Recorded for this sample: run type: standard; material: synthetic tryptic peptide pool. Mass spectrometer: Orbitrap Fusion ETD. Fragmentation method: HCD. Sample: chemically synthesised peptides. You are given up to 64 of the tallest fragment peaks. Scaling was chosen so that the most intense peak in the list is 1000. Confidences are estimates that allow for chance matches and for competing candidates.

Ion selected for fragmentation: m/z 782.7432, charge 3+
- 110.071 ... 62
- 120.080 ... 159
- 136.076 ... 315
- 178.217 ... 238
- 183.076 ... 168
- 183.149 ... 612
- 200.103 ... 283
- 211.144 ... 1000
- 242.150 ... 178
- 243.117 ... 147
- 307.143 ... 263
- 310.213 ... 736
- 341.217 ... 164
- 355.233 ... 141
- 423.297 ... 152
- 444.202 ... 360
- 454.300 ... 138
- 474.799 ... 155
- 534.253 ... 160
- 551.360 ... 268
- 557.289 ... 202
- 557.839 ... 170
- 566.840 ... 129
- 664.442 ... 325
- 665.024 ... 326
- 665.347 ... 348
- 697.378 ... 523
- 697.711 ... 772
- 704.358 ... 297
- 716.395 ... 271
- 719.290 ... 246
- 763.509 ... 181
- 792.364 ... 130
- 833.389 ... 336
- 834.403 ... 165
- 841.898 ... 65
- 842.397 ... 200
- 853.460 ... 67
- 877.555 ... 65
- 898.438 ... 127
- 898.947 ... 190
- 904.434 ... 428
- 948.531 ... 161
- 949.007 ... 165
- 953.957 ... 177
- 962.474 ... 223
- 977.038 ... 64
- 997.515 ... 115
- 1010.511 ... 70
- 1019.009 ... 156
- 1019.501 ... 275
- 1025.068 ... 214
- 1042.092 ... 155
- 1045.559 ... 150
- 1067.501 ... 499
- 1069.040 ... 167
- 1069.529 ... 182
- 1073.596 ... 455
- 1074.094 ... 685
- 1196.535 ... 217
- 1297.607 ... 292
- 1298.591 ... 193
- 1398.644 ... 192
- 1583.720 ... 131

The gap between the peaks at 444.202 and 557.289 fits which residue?
A gap of 113.087 fits leucine or isoleucine (L/I), residue mass 113.084.

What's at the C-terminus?
Lysine (K).

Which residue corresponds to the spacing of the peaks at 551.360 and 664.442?
The separation is 113.082, consistent with leucine or isoleucine (L/I) at residue mass 113.084.

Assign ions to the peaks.
307.143 y(2); 444.202 y(3); 557.289 y(4); 704.358 y(5); 833.389 y(6); 904.434 y(7); 1067.501 y(8); 534.253 y(8)^2; 1196.535 y(9); 1297.607 y(10); 1398.644 y(11); 1583.720 y(13); 792.364 y(13)^2; 841.898 y(14)^2; 898.438 y(15)^2; 962.474 y(16)^2; 1019.009 y(17)^2; 211.144 b(2); 310.213 b(3); 423.297 b(4); 551.360 b(5); 664.442 b(6); 763.509 b(7); 877.555 b(8); 953.957 y(16)-NH3^2; 1010.511 y(17)-NH3^2; 183.149 a(2); 242.150 internal LQ; 341.217 internal VLQ; 355.233 internal LQL; 454.300 internal LVLQ; 110.071 H immonium; 120.080 F immonium; 136.076 Y immonium; 834.403 y(6) iso1; 898.947 y(15)^2 iso1; 1019.501 y(17)^2 iso1; 1298.591 y(10) iso1

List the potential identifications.
PLVLQLVNATTEYAEFLHC[Carbamidomethyl]K
Confidence: firm

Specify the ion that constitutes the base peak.
m/z 211.144 is due to b(2), that is, the first 2 residues (PL), charge 1+.